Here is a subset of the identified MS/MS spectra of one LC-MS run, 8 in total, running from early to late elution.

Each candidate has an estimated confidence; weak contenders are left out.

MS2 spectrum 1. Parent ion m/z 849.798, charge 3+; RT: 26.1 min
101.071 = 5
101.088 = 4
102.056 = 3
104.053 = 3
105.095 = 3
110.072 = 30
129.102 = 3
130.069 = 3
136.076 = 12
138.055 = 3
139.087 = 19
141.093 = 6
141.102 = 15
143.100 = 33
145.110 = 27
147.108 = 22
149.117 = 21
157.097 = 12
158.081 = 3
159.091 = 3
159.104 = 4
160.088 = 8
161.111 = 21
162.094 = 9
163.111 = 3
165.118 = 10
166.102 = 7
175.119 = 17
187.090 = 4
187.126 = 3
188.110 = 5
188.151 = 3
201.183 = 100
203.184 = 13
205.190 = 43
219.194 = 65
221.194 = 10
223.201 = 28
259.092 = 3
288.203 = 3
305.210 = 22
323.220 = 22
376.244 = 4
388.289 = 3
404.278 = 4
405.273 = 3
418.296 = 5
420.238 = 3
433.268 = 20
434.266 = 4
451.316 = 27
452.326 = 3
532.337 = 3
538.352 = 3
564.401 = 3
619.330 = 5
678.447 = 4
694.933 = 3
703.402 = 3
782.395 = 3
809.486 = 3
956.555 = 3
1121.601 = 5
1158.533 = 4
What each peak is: 451.316 -> y1 +K(itraq8); 564.401 -> y2 +L; 678.447 -> y3 +N; 809.486 -> y4 +M; 956.555 -> y5 +F; 694.933 -> y6(2+) +K(itraq8); 433.268 -> b1 +(itraq8)-Q; 619.330 -> b3 +GE; 782.395 -> b4 +Y; 1158.533 -> b7 +FND; 405.273 -> a1; 101.071 -> immonium Q; 102.056 -> immonium E; 104.053 -> immonium M; 136.076 -> immonium Y; 305.210 -> intact tag
Top hit: (itraq8)-QGEYFNDK(itraq8)FMNLK(itraq8) isolated at M+1
Match probability: 0.90
Chemical formula: C95[13C]21H180N27[15N]3O31S
Intensity explained: 16%
Taxon: Acanthochromis polyacanthus

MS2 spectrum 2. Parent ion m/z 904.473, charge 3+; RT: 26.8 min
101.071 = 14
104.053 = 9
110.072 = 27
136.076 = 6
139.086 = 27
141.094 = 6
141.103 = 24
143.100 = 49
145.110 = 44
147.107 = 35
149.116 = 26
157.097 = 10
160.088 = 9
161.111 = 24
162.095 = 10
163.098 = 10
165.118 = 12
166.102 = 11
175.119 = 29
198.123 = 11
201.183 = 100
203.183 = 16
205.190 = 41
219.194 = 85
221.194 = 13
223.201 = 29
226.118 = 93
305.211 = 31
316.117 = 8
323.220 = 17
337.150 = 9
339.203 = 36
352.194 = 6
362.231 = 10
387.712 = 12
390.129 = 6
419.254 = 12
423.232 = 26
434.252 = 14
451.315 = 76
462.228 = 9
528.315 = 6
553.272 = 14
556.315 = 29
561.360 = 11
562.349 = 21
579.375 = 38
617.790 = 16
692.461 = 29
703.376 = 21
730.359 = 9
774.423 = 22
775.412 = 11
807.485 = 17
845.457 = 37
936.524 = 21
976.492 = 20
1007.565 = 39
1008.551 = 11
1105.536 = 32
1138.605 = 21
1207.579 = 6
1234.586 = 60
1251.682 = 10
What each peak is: 451.315 -> y1 +K(itraq8); 579.375 -> y2 +Q; 692.461 -> y3 +I; 807.485 -> y4 +D; 936.524 -> y5 +E; 1007.565 -> y6 +A; 1138.605 -> y7 +M; 1251.682 -> y8 +L; 362.231 -> b1 +(itraq8)-G; 419.254 -> b2 +G; 556.315 -> b3 +H; 703.376 -> b4 +F; 352.194 -> b4(2+); 774.423 -> b5 +A; 387.712 -> b5(2+); 845.457 -> b6 +A; 423.232 -> b6(2+); 976.492 -> b7 +M; 1105.536 -> b8 +E; 553.272 -> b8(2+); 1234.586 -> b9 +E; 617.790 -> b9(2+); 730.359 -> b11(2+) +PQ; 562.349 -> y2-17; 528.315 -> a3; 198.123 -> PQ-28 internal; 226.118 -> PQ internal; 339.203 -> PQL internal; 390.129 -> MEE internal; 101.071 -> immonium Q; 104.053 -> immonium M; 110.072 -> immonium H; 305.211 -> intact tag
Top hit: (itraq8)-GGHFAAMEEPQLMAEDIQK(itraq8) isolated at M+1
Match probability: 0.90
Chemical formula: C104[13C]14H188N30[15N]2O36S2
Intensity explained: 54%
Taxon: Acanthochromis polyacanthus

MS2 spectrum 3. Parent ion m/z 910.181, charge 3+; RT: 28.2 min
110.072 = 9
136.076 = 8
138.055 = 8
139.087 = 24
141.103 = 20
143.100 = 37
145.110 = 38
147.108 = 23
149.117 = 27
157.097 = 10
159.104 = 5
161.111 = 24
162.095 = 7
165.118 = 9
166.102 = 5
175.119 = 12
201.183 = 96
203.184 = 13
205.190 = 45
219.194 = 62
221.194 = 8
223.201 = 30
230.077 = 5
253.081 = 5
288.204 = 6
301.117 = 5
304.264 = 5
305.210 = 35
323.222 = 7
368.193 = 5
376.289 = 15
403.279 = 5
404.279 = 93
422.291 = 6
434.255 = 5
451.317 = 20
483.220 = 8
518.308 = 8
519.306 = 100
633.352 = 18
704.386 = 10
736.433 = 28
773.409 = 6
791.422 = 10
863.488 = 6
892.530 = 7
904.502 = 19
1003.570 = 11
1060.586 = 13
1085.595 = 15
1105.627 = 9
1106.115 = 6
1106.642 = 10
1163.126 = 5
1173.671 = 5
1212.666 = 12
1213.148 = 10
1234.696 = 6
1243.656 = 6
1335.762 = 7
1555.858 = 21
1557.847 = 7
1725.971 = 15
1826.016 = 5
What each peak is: 451.317 -> y1 +K(itraq8); 736.433 -> y4 +PGM; 892.530 -> y5 +R; 1335.762 -> y9; 1555.858 -> y11 +GY; 1725.971 -> y13 +GI; 863.488 -> y13(2+); 1105.627 -> y18(2+); 1163.126 -> y19(2+) +N(deam); 404.279 -> b1 +(itraq8)-V; 519.306 -> b2 +N(deam); 633.352 -> b3 +N; 704.386 -> b4 +A; 791.422 -> b5 +S; 904.502 -> b6 +L; 1003.570 -> b7 +V; 1060.586 -> b8 +G; 1173.671 -> b9 +I; 773.409 -> b5-18; 1212.666 -> b10-18; 376.289 -> a1; 136.076 -> immonium Y; 305.210 -> intact tag
Top hit: (itraq8)-VN(deam)NASLVGIGYTQTLRPGMK(itraq8)
Match probability: 0.95
Chemical formula: C106[13C]14H202N32[15N]2O35S
Intensity explained: 42%
Taxon: Acanthochromis polyacanthus

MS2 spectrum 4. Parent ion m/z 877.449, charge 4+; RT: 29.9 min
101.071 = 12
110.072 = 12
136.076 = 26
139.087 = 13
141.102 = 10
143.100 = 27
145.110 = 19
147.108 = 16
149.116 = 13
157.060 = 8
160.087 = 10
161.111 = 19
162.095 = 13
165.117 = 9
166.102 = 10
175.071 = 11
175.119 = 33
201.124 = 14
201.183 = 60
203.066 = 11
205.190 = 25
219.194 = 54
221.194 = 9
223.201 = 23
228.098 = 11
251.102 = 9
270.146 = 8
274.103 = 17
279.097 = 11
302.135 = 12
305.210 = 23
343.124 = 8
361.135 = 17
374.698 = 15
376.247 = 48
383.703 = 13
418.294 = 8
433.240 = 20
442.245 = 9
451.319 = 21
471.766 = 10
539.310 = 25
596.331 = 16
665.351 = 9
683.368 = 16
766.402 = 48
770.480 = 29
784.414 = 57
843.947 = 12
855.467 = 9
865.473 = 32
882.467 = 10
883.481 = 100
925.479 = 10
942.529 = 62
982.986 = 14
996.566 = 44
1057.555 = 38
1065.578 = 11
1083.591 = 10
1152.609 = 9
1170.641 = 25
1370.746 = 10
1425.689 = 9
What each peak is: 175.119 -> y1 +R; 770.480 -> y3 +YK(itraq8); 942.529 -> y5 +GD; 471.766 -> y5(2+); 1057.555 -> y6 +N(deam); 1370.746 -> y9 +SIL; 843.947 -> y12(2+) +SQT; 925.479 -> y13(2+) +Y; 982.986 -> y14(2+) +D; 376.247 -> b1 +(itraq8)-A; 539.310 -> b2 +Y; 596.331 -> b3 +G; 683.368 -> b4 +S; 784.414 -> b5 +T; 883.481 -> b6 +V; 996.566 -> b7 +L; 1083.591 -> b8 +S; 1170.641 -> b9 +S; 665.351 -> b4-18; 766.402 -> b5-18; 865.473 -> b6-18; 1065.578 -> b8-18; 1152.609 -> b9-18; 1425.689 -> b12-18; 157.060 -> SS-18 internal; 175.071 -> SS internal; 201.124 -> TV internal; 203.066 -> DS internal; 251.102 -> YS internal; 274.103 -> SAD internal; 279.097 -> DY internal; 302.135 -> DSV internal; 361.135 -> SSAD internal; 101.071 -> immonium Q; 136.076 -> immonium Y; 305.210 -> intact tag
Top hit: (itraq8)-AYGSTVLSSADSVDYSQTSILN(deam)GDYK(itraq8)R
Match probability: 0.99
Chemical formula: C138[13C]14H240N38[15N]2O54
Intensity explained: 64%
Taxon: Acanthochromis polyacanthus

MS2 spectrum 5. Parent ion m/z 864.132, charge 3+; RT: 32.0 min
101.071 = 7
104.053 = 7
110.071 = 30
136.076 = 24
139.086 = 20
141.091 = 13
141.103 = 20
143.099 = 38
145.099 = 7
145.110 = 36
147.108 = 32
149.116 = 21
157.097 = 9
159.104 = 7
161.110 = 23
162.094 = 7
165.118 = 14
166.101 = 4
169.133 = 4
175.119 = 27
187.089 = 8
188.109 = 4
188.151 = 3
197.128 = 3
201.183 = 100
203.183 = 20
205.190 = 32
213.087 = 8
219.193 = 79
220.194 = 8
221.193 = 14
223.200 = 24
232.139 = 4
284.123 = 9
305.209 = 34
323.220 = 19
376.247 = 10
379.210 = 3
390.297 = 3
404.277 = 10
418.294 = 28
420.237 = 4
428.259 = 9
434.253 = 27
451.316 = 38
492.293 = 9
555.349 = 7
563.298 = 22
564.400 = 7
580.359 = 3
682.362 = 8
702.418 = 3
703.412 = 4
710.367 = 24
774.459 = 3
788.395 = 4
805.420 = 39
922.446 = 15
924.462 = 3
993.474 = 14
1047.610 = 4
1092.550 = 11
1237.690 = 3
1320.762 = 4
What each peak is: 175.119 -> y1 +R; 232.139 -> y2 +G; 379.210 -> y3 +F; 492.293 -> y4 +L; 805.420 -> y7 +PSE; 434.253 -> b1 +(itraq8)-E; 563.298 -> b2 +E; 710.367 -> b3 +F; 922.446 -> b5 +PD; 993.474 -> b6 +A; 1092.550 -> b7 +V; 788.395 -> y7-17; 1320.762 -> y9-64; 284.123 -> PDA internal; 104.053 -> immonium M
Top hit: (itraq8)-EEFPDAVIM(ox)K(itraq8)PSELFGR isolated at M+1
Match probability: 0.99
Chemical formula: C103[13C]14H185N27[15N]2O34S
Intensity explained: 21%
Taxon: Acanthochromis polyacanthus

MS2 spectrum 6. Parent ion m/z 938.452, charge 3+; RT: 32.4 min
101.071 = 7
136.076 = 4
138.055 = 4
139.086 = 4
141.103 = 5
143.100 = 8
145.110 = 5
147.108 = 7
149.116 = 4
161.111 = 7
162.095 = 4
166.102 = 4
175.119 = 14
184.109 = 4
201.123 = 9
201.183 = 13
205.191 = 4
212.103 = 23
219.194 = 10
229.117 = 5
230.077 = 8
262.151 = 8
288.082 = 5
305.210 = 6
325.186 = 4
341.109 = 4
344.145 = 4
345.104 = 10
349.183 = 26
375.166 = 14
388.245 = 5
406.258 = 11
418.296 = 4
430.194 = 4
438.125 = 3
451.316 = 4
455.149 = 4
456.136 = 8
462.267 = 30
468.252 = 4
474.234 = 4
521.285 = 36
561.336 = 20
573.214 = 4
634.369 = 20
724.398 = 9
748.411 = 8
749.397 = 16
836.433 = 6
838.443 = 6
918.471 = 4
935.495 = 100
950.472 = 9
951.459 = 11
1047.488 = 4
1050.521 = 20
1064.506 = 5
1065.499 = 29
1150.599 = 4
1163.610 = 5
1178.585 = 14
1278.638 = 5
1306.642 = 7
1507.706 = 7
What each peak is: 175.119 -> y1 +R; 262.151 -> y2 +S; 349.183 -> y3 +S; 462.267 -> y4 +L; 561.336 -> y5 +V; 724.398 -> y6 +Y; 838.443 -> y7 +N; 935.495 -> y8 +P; 468.252 -> y8(2+); 1050.521 -> y9 +D; 1163.610 -> y10 +L; 1278.638 -> y11 +D; 1507.706 -> y14 +GGD; 406.258 -> b1 +(itraq8)-T; 521.285 -> b2 +D; 634.369 -> b3 +L; 749.397 -> b4 +N(deam); 836.433 -> b5 +S; 951.459 -> b6 +D; 1065.499 -> b7 +N; 1178.585 -> b8 +L; 1306.642 -> b9 +Q; 918.471 -> y8-17; 1047.488 -> b7-18; 184.109 -> PN-28 internal; 201.123 -> LS internal; 212.103 -> PN internal; 229.117 -> DL internal; 230.077 -> DN internal; 288.082 -> GDD internal; 344.145 -> DLN(deam) internal; 345.104 -> GGDD internal; 375.166 -> PNY internal; 430.194 -> SDNL internal; 474.234 -> PNYV internal; 101.071 -> immonium Q; 136.076 -> immonium Y; 305.210 -> intact tag
Top hit: (itraq8)-TDLN(deam)SDNLQGGDDLDPNYVLSSR
Match probability: 0.95
Chemical formula: C110[13C]7H185N32[15N]O47
Intensity explained: 78%
Taxon: Acanthochromis polyacanthus

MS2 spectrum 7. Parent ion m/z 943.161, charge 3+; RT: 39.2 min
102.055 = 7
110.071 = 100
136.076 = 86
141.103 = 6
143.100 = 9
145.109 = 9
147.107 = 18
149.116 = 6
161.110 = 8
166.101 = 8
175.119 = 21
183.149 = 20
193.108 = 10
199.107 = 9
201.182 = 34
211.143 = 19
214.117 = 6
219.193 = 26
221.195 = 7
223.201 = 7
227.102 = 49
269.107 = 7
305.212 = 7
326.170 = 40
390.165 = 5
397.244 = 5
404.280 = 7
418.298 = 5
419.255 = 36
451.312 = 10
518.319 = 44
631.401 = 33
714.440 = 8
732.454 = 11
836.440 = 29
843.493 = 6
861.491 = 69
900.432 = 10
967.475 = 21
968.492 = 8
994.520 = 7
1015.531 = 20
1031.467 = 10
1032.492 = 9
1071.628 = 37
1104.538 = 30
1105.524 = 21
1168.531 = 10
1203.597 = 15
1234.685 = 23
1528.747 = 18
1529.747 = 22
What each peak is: 175.119 -> y1 +R; 900.432 -> y7; 1031.467 -> y8 +M; 1168.531 -> y9 +H; 419.255 -> b1 +(itraq8)-N; 518.319 -> b2 +V; 631.401 -> b3 +I; 732.454 -> b4 +T; 861.491 -> b5 +E; 1071.628 -> b7 +PI; 1234.685 -> b8 +Y; 836.440 -> y7-64; 967.475 -> y8-64; 1104.538 -> y9-64; 1203.597 -> y10-64; 714.440 -> b4-18; 843.493 -> b5-18; 183.149 -> PI-28 internal; 199.107 -> EP-28 internal; 211.143 -> PI internal; 214.117 -> VN internal; 227.102 -> EP internal; 326.170 -> PEV internal; 390.165 -> YPE internal; 102.055 -> immonium E; 110.071 -> immonium H; 136.076 -> immonium Y; 305.212 -> intact tag
Top hit: (itraq8)-NVITEPIYPEVVHMFAVNM(ox)FR isolated at M+1
Match probability: 0.95
Also possible: (itraq8)-NVITEPIYPEVVHM(ox)FAVNMFR isolated at M+1 0.05
Chemical formula: C123[13C]7H200N31[15N]O34S2
Intensity explained: 72%

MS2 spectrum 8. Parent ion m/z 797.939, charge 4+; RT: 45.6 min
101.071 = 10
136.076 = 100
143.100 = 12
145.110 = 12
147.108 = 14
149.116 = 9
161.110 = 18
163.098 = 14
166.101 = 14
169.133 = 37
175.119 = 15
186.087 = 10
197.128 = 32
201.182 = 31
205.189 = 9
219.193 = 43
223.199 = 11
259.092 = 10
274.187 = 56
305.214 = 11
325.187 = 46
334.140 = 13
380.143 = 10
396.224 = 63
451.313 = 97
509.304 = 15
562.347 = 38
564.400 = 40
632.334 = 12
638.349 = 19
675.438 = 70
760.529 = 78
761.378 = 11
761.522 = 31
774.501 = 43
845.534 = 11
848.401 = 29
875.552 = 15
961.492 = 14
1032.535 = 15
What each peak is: 451.313 -> y1 +K(itraq8); 564.400 -> y2 +I; 760.529 -> y4 +PV; 875.552 -> y5 +D; 562.347 -> b3 +(itraq8)-TVG; 675.438 -> b4 +L; 774.501 -> b5 +V; 845.534 -> b6 +A; 274.187 -> y2-17(2+); 169.133 -> PV-28 internal; 197.128 -> PV internal; 259.092 -> EE internal; 334.140 -> FAD internal; 380.143 -> ESY internal; 136.076 -> immonium Y; 305.214 -> intact tag
Top hit: (itraq8)-TVGLVAGDEESYEVFADLLDPVIK(itraq8) isolated at M+1
Match probability: 0.90
Chemical formula: C131[13C]14H231N31[15N]2O46
Intensity explained: 58%
Taxon: Acanthochromis polyacanthus

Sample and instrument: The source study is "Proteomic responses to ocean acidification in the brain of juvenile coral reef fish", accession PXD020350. Biological source: Acanthochromis polyacanthus. Proteins were cut into peptides with trypsin. Instrument = Q Exactive HF.